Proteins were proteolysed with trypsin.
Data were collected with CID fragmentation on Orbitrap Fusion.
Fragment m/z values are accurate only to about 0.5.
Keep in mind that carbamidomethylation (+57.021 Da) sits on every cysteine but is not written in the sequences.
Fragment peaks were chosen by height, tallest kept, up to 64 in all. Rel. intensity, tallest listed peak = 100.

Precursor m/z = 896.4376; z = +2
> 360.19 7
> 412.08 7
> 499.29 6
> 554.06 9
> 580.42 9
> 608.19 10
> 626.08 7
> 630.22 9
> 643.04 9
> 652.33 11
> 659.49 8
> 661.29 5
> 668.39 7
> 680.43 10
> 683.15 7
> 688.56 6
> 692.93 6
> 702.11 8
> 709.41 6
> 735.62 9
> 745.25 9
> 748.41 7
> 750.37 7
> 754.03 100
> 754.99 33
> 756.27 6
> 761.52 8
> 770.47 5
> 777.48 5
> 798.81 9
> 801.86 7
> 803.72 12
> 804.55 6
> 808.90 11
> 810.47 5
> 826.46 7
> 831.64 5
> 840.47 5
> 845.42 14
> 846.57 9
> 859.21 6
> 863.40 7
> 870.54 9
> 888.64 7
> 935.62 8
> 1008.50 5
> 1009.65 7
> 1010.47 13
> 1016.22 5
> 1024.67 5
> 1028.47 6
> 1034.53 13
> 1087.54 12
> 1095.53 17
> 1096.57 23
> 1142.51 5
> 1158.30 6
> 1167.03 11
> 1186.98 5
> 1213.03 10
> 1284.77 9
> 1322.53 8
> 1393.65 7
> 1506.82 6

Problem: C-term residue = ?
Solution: Residue: phenylalanine (F).

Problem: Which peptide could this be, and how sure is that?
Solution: VSVPSNLSYGEWLHGF, probability 99%

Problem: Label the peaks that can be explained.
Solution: y3 = 360.19; y5 = 659.49; y7 = 845.42; y8 = 1008.50; y9 = 1095.53; y11 = 1322.53; y13 = 1506.82; y13++ = 754.03; y14++ = 803.72; y6-H2O = 770.47; b7-NH3 = 680.43; y7 iso1 = 846.57

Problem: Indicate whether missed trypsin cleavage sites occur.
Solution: None present.